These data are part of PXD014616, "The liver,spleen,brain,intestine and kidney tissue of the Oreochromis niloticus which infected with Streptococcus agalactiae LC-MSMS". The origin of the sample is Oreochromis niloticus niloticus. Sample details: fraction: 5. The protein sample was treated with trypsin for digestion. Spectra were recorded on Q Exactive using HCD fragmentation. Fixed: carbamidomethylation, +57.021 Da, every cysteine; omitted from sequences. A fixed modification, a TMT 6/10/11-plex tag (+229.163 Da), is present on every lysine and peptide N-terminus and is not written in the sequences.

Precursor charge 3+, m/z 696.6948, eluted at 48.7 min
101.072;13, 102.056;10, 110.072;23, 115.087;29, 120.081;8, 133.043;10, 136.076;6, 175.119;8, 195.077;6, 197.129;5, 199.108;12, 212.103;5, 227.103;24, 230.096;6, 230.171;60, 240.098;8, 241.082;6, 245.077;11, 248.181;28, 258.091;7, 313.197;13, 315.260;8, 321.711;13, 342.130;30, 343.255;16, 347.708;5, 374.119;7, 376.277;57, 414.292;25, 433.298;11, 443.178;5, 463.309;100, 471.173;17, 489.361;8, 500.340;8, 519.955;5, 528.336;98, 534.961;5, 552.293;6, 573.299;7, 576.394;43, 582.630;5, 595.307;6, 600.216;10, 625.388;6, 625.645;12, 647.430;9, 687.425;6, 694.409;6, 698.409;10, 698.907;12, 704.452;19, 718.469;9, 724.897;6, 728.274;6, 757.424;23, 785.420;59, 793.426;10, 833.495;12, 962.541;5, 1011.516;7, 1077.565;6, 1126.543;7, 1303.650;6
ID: LANPCPEDEEQLSK, secure
Molecular formula: C83[13C]8H148N20[15N]2O31S; Theoretical neutral mass: 2087.0611 Da; Precursor error: +0.7 ppm; Intensity explained: 72%; Bonds covered: 12 of 13; Observed mass: 2087.063 Da; Order taken from the database: P6-E7
What each peak is: 101.072 [Imm-Q]; 102.056 [Imm-E]; 133.043 [Imm-C(cam)]; 199.108 [int. PE-CO]; 212.103 [int. NP]; 227.103 [int. PE]; 230.096 [int. PC-CO]; 230.171 [intact tag]; 245.077 [int. ED]; 258.091 [int. PC]; 315.260 [a1]; 342.130 [int. PED]; 343.255 [b1]; 374.119 [int. EDE]; 376.277 [y1]; 414.292 [b2]; 463.309 [y2]; 471.173 [int. PEDE]; 500.340 [a3]; 528.336 [b3]; 576.394 [y3]; 600.216 [int. PEDEE]; 625.388 [b4]; 687.425 [y4-NH3]; 704.452 [y4]; 728.274 [int. PEDEEQ]; 757.424 [a5]; 785.420 [b5]; 833.495 [y5]; 962.541 [y6]; 1011.516 [b7]; 1077.565 [y7]; 1126.543 [b8]; 1303.650 [y9]